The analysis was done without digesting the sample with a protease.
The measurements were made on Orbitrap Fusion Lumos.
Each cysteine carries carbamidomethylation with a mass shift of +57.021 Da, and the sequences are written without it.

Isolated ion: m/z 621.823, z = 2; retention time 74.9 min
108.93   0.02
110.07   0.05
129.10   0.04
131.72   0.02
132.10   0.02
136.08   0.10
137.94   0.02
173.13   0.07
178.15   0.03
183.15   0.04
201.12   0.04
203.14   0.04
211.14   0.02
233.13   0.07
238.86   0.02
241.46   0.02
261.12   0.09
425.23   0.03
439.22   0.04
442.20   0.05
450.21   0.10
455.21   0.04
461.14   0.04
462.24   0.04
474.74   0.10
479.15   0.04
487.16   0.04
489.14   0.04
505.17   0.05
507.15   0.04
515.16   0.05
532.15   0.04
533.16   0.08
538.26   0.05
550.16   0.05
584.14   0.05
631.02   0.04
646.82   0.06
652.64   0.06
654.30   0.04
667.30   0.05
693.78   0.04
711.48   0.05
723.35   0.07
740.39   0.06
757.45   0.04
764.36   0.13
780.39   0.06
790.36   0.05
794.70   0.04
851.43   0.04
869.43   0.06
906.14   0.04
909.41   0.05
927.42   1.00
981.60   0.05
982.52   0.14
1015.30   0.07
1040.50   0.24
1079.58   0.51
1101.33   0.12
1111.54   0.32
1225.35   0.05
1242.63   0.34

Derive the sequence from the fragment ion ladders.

Precursor m/z 621.823 at 2+ works out to 1241.631 Da neutral mass.

y series, C-terminal end first, starting from the mass of water plus a proton (19.018):
y1 132.10: +113.08 = L/I
y2 203.14: +71.04 = A
y? 740.39: +537.25 = an unread stretch
y? 869.43: +129.04 = E
y? 982.52: +113.09 = L/I
y? 1079.58: +97.06 = P
From the last y ion to the intact peptide (MH+): 163.06 = Y

Beginning at a proton (1.007), read the b ions from the N-terminus:
b2 261.12: +260.11 = maybe L/I + M(+15.99), or P + Y; order not shown
b? 790.36: +529.24 = an unread stretch
b? 927.42: +137.06 = H
b? 1040.50: +113.08 = L/I
b? 1111.54: +71.04 = A
Subtract the last b ion from the whole peptide (MH+, less water): 113.09 = L/I

b 790.36 plus y 740.39 differs from the neutral mass plus two protons by 287.10 = an unread stretch

Putting the steps together: YPLE<gap 287.10>HLAL. This is not a full sequence. Any L could be I.

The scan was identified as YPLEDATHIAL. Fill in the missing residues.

The gap of 287.10 is DAT, calculated 287.112.
The peptide's calculated mass is 1241.629 Da.

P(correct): 99%
Matched peaks:
110.07 → immonium H
132.10 → y_1
136.08 → immonium Y
183.15 → int(PL-CO)
203.14 → y_2
211.14 → int(PL)
233.13 → a_2
261.12 → b_2
455.21 → b_8-H2O^2
740.39 → y_7
790.36 → b_7
851.43 → y_8-H2O
869.43 → y_8
909.41 → b_8-H2O
927.42 → b_8
982.52 → y_9
1040.50 → b_9
1079.58 → y_10
1111.54 → b_10
1242.63 → precursor